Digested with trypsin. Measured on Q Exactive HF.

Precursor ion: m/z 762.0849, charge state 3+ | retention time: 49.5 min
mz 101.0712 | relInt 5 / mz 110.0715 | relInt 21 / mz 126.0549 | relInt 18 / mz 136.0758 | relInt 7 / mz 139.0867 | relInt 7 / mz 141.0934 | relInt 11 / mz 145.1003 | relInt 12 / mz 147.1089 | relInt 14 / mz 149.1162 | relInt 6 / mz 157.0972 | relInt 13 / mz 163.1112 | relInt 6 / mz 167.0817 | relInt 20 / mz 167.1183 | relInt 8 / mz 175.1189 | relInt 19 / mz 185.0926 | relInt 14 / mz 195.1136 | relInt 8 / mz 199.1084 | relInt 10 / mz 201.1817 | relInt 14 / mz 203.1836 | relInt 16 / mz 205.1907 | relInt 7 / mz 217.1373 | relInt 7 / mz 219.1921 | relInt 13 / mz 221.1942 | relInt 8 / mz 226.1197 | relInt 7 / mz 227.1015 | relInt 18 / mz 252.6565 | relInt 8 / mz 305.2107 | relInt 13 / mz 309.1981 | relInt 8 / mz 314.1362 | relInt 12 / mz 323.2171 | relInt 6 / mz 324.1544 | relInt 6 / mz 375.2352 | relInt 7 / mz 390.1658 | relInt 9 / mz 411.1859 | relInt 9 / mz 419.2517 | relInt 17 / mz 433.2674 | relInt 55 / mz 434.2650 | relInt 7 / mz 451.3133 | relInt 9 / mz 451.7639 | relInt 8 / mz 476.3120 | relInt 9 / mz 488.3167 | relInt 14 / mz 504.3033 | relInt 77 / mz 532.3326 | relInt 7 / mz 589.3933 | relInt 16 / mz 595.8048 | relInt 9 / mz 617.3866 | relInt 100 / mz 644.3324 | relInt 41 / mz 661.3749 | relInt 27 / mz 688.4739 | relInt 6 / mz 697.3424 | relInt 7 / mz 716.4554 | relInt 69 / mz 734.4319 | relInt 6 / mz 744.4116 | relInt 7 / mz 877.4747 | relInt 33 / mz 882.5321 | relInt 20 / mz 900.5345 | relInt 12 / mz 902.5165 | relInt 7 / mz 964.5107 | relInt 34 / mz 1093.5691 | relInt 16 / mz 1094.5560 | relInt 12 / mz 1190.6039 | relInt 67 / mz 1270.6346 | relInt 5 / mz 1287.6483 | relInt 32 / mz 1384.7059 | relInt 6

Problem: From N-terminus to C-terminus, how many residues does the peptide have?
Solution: Peptide length = 18 residues.

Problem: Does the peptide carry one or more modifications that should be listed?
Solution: Yep: an iTRAQ 8-plex tag on the N-terminus.

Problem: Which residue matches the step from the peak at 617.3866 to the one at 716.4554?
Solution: Observed 99.0688, residue mass 99.0684, matched to valine (V).

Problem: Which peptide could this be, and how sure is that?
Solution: [+304.2054]-QALVPSPPPESPYELSLR (99%)

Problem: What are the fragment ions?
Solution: b3 617.3866, b2 504.3033, b4 716.4554, y10 1190.6039, b1 433.2674, y11^2 644.3324, y8 964.5107, y7 877.4747, y11 1287.6483, b6-18 882.5321, internal PS-18 167.0817, y1 175.1189, internal PE 227.1015, a3 589.3933, y9 1093.5691, y4 488.3167, internal PS 185.0926, cleaved tag 305.2107, internal PS-28 157.0972, b6 900.5345, internal PES 314.1362, internal PE-28 199.1084, a2 476.3120, y10^2 595.8048, internal PPES 411.1859, internal PYE 390.1658, internal PP 195.1136, internal PP-28 167.1183, immonium Y 136.0758, y3 375.2352, y12 1384.7059, internal PPE 324.1544, immonium Q 101.0712, y11-17 1270.6346

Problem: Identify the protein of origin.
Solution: Tenascin XB (A0A8C2SAQ2), residues 1058 to 1075; the same sequence is also encoded elsewhere (other genes: 1).